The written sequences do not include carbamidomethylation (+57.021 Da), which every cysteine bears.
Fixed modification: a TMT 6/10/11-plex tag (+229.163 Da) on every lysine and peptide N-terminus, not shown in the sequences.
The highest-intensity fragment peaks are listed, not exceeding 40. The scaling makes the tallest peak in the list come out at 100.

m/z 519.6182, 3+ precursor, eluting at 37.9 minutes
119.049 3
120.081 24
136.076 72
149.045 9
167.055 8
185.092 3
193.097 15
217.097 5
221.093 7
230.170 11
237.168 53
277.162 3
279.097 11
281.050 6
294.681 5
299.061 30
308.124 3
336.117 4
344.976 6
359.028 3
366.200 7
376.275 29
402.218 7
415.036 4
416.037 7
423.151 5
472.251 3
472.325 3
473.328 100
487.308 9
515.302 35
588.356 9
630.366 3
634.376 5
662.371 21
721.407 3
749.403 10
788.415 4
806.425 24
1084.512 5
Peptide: DGLFSGYDPK (0.99)
Mods: only the fixed ones
Molecular formula: C66[13C]8H111N13[15N]2O21
Theoretical neutral mass: 1555.8288 Da
Precursor error: +2.5 ppm
Source protein: Formate dehydrogenase-N subunit alpha (fdnG, A0ABX6NIA5)
Protein positions: 312-321
Species: Oceanidesulfovibrio marinus
Measured neutral mass: 1555.833 Da
Fragment matches:
Imm-F 120.081
Imm-Y 136.076
int(GY-CO) 193.097
int(GY) 221.093
whole tag 230.170
y2²⁺ 237.168
int(YD) 279.097
y3²⁺ 294.681
int(SGY) 308.124
int(GYD) 336.117
y1 376.275
b2 402.218
int(SGYD) 423.151
y2 473.328
a3 487.308
b3 515.302
y3 588.356
a4 634.376
b4 662.371
a5 721.407
b5 749.403
b6-H2O 788.415
b6 806.425
b8 1084.512

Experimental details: Sample origin: Oceanidesulfovibrio marinus. Recorded for this sample: run type: fraction series; strain: CS1; material: cells. Proteins were digested with trypsin. Which instrument and fragmentation? Q Exactive Plus and HCD.